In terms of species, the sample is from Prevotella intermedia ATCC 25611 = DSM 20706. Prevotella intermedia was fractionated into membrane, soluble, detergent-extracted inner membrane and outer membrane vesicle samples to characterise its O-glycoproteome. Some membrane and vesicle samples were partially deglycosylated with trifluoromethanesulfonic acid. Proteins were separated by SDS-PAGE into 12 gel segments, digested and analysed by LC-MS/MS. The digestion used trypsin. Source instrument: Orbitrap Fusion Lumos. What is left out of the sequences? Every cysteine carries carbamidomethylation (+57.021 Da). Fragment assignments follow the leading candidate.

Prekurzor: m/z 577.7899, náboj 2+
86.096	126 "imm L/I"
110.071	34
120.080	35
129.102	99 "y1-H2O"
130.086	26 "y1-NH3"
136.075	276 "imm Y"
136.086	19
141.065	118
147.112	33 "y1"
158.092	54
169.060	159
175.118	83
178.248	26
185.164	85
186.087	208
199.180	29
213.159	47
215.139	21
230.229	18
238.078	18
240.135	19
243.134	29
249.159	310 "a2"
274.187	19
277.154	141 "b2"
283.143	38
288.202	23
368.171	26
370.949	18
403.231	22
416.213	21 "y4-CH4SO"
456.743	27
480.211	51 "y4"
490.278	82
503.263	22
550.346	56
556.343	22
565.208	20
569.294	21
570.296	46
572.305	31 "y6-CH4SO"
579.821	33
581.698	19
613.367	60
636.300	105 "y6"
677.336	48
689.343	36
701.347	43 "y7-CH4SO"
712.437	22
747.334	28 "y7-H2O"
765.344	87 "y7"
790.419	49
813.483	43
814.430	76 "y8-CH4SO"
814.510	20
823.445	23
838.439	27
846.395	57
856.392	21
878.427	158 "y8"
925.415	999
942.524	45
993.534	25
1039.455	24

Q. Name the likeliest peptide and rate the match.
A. LYIEGVM(ox)EGK 99%